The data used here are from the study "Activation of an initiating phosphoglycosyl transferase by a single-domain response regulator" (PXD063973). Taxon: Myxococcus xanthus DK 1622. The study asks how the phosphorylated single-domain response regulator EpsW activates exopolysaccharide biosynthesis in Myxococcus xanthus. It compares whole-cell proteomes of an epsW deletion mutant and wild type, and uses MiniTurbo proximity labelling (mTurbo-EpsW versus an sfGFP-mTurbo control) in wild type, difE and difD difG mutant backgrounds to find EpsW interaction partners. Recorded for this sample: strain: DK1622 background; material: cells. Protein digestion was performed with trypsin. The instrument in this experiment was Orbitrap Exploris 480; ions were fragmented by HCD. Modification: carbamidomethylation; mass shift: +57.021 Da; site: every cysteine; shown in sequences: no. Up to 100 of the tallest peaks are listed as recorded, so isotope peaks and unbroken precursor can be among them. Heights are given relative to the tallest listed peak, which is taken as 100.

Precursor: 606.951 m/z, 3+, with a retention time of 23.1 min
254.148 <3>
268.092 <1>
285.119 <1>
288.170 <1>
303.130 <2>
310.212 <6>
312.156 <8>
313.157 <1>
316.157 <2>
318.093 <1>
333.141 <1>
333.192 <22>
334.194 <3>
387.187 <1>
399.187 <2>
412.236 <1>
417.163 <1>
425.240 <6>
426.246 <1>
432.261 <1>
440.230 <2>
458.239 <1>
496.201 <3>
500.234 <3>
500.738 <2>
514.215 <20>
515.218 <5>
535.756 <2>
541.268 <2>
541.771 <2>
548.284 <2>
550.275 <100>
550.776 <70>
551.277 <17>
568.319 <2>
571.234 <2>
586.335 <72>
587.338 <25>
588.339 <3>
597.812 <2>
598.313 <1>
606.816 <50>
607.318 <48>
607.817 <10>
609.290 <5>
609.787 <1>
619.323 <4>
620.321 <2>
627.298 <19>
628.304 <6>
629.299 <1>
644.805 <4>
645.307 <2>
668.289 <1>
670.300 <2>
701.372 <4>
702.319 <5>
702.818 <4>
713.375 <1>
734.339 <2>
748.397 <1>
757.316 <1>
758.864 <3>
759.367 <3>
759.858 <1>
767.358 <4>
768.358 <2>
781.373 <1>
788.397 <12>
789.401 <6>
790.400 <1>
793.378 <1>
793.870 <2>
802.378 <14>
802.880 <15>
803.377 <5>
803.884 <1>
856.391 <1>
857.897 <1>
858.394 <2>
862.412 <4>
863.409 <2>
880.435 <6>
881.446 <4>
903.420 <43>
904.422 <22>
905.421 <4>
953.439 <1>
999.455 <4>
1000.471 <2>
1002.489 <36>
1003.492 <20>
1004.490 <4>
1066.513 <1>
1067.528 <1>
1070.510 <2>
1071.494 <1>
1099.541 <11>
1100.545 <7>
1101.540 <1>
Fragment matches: 548.284 (y4); 619.323 (y5 +A); 734.339 (y6 +D); 862.412 (y7 +Q); 999.455 (y8 +H); 500.234 (y8^2+); 1070.510 (y9 +A); 535.756 (y9^2+); 609.290 (y10^2+ +F); 644.805 (y11^2+ +A); 702.319 (y12^2+ +D); 758.864 (y13^2+ +L); 802.378 (y14^2+ +S); 303.130 (b3 +SQS); 793.378 (y14-H2O^2+); 793.870 (y14-NH3^2+); 857.897 (y15-NH3^2+); 285.119 (b3-H2O); 399.187 (b4-NH3); 514.215 (b5-NH3); 500.738 (y8^2+ 13C); 515.218 (b5-NH3 13C); 609.787 (y10^2+ 13C); 620.321 (y5 13C); 645.307 (y11^2+ 13C); 702.818 (y12^2+ 13C); 759.367 (y13^2+ 13C); 802.880 (y14^2+ 13C); 803.377 (y14^2+ 13C2); 803.884 (y14^2+ 13C3); 858.394 (y15-NH3^2+ 13C); 863.409 (y7 13C)
Proposed sequence: SQSLDAFAHQDAPFER [99%]
Modifications: none
Formula: C79H115N23O27
Calculated mass: 1817.8333 Da
Backbone bonds with an ion: 11 of 15
Measured neutral mass: 1817.831 Da
Residues the ladder does not order: S1-Q2, P13-R16
Probable co-eluting peptide: LPVDSDPGVWK (2+, m/z 606.82): 310.212 (b3); 333.192 (y2); 425.240 (b4); 432.261 (y3); 586.335 (y5); 627.298 (b6); 781.373 (b8); 788.397 (y7); 903.420 (y8); 1002.489 (y9); 1099.541 (y10)